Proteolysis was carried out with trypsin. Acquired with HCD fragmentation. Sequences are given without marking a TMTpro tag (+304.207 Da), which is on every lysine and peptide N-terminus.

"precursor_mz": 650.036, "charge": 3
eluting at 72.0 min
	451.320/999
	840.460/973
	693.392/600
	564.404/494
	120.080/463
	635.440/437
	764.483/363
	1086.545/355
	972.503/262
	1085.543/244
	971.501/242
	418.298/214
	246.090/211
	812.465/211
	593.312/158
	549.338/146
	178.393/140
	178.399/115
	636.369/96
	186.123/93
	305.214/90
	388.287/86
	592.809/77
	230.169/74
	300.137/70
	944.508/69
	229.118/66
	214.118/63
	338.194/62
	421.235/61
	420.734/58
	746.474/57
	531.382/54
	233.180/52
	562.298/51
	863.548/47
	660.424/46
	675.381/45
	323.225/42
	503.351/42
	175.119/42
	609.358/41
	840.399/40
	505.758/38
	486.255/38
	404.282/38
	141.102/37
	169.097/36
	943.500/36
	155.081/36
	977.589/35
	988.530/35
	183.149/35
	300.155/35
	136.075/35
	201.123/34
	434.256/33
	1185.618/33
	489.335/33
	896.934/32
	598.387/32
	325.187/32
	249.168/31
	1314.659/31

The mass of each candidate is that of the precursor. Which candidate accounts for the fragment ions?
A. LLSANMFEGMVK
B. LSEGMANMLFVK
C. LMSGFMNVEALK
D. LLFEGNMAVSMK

C - LMSGFMNVEALK.

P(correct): 0.99
Labelled peaks:
- 120.080: imm. F
- 186.123: NV-CO internal
- 201.123: VE-CO internal
- 214.118: NV internal
- 229.118: VE internal
- 246.090: MN internal
- 300.155: VEA internal
- 305.214: whole tag
- 418.298: b1
- 451.320: y1
- 549.338: b2
- 564.404: y2
- 635.440: y3
- 636.369: b3
- 675.381: b4-H2O
- 693.392: b4
- 746.474: y4-H2O
- 764.483: y4
- 812.465: a5
- 840.460: b5
- 863.548: y5
- 943.500: a6
- 971.501: b6
- 972.503: b6 13C
- 977.589: y6
- 1085.543: b7